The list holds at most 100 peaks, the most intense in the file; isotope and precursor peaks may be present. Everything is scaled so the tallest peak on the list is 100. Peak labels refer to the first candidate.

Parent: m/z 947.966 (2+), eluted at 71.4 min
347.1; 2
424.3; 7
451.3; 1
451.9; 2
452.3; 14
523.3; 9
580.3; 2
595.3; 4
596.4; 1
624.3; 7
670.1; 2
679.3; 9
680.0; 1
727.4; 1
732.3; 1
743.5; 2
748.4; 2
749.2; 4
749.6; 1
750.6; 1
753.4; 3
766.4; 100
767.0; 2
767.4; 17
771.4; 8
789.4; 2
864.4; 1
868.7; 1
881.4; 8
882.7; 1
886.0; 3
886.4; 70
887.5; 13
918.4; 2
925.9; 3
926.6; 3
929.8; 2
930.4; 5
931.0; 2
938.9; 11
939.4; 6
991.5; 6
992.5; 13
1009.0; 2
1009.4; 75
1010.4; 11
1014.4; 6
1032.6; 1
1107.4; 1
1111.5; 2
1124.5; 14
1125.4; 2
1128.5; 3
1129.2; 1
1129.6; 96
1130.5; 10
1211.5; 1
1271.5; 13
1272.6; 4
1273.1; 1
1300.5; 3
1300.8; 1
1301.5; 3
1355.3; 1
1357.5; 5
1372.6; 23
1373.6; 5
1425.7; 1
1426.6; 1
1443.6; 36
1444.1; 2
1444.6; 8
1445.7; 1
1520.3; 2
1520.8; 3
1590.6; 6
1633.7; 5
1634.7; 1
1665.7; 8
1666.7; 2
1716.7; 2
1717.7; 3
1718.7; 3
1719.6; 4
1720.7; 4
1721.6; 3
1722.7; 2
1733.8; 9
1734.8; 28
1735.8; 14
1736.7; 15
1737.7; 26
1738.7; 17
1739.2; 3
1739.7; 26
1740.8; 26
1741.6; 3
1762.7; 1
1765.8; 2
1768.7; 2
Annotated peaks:
ion	m/z
y5	595.3
y7	766.4
y8	881.4
y9	1009.4
y10	1124.5
y11	1271.5
y12	1372.6
y13	1443.6
b1	452.3
b2	523.3
b3	624.3
b4	771.4
b5	886.4
b6	1014.4
b7	1129.6
b9	1300.5
b10	1357.5
b11	1520.8
b12	1633.7
y7-H2O	748.4
y7-NH3	749.2
y9-H2O	991.5
y9-NH3	992.5
b4-H2O	753.4
a1	424.3
precursor-H2O 2+	938.9
b5 iso1	887.5
y9 iso1	1010.4
y10 iso1	1125.4
b7 iso1	1130.5
y12 iso1	1373.6
b12 iso1	1634.7
ID: (+304.21)-FATFDQDGNGYISR, 99%
Modified residues: a TMTpro tag on the N-terminus
Elemental formula: C78[13C]7H124N20[15N]2O27
Calculated mass: 1893.9182 Da
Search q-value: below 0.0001
Protein match: Putative calcium binding protein (KY5_3550c, A0A291QAI0)
Protein positions: 14-27
Species: Streptomyces formicae
Measured neutral mass: 1893.917 Da
Order not shown by the fragments: G8-N9, S13-R14

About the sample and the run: Taxonomy: Streptomyces formicae. Proteins were subjected to digestion with trypsin. The mass spectrometer used was Orbitrap Eclipse, with CID as the fragmentation method. The fragment scans are low resolution (about ±0.5 m/z).